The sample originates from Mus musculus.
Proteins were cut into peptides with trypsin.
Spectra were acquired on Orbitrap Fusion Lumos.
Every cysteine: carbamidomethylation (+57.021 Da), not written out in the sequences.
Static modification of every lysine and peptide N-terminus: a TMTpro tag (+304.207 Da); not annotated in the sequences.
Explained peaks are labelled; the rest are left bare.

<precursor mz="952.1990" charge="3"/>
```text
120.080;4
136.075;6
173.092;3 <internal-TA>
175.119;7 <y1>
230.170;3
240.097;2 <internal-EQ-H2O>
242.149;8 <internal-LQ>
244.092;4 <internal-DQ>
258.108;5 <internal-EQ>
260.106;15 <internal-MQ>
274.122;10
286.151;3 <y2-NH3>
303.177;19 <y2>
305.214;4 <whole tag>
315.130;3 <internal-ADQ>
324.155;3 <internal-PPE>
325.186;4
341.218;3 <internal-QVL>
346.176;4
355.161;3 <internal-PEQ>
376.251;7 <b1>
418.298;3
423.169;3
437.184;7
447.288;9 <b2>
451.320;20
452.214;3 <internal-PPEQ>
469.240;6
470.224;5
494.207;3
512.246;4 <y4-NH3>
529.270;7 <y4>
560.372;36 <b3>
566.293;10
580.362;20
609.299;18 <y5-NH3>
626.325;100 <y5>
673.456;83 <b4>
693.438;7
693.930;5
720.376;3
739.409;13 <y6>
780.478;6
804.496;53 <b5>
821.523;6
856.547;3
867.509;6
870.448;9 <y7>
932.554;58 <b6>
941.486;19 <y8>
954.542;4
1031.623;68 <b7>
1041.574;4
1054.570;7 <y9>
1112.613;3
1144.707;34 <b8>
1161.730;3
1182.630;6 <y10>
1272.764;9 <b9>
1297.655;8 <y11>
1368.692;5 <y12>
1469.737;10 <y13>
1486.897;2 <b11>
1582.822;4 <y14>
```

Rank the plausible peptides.
AALIMQVLQLTADQIAMLPPEQR
Estimated probability: 99%

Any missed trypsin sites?
No missed cleavages.